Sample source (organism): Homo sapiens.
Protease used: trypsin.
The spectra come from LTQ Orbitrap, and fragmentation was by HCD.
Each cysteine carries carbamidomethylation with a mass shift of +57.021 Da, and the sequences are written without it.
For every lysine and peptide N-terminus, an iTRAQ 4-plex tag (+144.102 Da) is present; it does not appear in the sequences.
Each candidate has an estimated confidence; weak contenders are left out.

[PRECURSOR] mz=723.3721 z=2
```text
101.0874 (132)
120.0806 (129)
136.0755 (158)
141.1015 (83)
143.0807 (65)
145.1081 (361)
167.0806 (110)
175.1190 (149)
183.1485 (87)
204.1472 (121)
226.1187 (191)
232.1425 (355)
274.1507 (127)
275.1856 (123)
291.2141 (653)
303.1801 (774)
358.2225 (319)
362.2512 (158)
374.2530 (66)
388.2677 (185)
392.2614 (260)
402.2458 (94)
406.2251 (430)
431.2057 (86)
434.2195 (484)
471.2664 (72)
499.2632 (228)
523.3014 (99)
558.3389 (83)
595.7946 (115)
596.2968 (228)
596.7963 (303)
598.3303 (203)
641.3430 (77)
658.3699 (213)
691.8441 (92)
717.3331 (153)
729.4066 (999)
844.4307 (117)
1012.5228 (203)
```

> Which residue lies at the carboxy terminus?
Arginine (R).

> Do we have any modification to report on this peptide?
The answer is no.

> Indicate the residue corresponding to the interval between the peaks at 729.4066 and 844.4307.
Gap 115.0241: aspartate (D), residue mass 115.0269.

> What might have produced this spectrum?
  SAMPADAPLCLR, probability 0.99

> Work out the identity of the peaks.
- 145.1081: whole tag
- 175.1190: y1
- 204.1472: a1
- 232.1425: b1
- 275.1856: a2
- 303.1801: b2
- 406.2251: a3
- 431.2057: y3-17
- 434.2195: b3
- 641.3430: y5-17
- 658.3699: y5
- 717.3331: b6
- 729.4066: y6
- 844.4307: y7
- 1012.5228: y9

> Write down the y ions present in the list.
y1, y5, y6, y7 and y9.

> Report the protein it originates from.
Fibromodulin (FMOD, Q06828), residues 358 to 369.

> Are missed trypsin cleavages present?
No site was missed.

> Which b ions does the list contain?
b1, b2, b3 and b6.